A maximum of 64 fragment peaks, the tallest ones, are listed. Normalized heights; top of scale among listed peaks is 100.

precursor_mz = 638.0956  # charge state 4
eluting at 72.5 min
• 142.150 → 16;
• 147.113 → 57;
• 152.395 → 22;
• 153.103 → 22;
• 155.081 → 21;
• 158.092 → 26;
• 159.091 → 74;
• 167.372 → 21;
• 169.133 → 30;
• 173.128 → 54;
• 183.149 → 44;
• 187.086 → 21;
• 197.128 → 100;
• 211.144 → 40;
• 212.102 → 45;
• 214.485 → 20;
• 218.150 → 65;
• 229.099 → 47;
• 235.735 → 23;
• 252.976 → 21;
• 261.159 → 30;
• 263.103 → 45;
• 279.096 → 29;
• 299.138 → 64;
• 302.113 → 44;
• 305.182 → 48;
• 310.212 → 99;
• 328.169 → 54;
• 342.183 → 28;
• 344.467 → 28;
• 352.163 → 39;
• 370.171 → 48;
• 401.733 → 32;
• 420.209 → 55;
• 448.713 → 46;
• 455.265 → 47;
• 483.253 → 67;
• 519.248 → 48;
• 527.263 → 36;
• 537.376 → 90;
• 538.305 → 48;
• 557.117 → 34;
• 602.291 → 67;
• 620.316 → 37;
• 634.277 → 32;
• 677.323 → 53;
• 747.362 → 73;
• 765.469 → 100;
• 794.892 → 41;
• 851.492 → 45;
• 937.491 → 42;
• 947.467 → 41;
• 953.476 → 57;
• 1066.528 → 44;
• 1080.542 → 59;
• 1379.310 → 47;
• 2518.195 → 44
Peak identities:
y1 +K	147.113
y2 +A	218.150
y3 +S	305.182
y4 +D	420.209
y6 +AW	677.323
y9 +EFI	1066.528
y10^2+ +H	602.291
y15^2+	794.892
b5	537.376
b7 +PM	765.469
b16^3+	538.305
b2-NH3	211.144
int. PGG	212.102
int. PGGS	299.138
int. PVL	310.212
int. PMV	328.169
int. LPM	342.183
int. PGGSA	370.171
int. PGGSAL	483.253
int. LHEF	527.263
imm. W	159.091
Best match: KVPVLPMVPGGSALHEFIAWDSAK
Probability: 90%
Modifications: none; Calculated monoisotopic mass: 2548.3512 Da; Precursor mass error: +0.8 ppm; Share of listed intensity explained: 47%; Cleavages seen: 11 of 23; From protein: Acetolactate synthase (MMYC01_209728, A0A175VPN9); Position in protein: 659-682; Neutral mass: 2548.353 Da

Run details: The sample analysed here came from Madurella mycetomatis. Sample details: strain: MM55; material: mycelia; treatment: iron limitation; time: 7 days; medium: iron-deplete yeast nitrogen base with glucose and glutamine, pH 6.5; extract: SDS lysate, FASP tryptic digest. Proteins were proteolysed with trypsin. The measurements used Q Exactive as the mass spectrometer and HCD for fragmentation.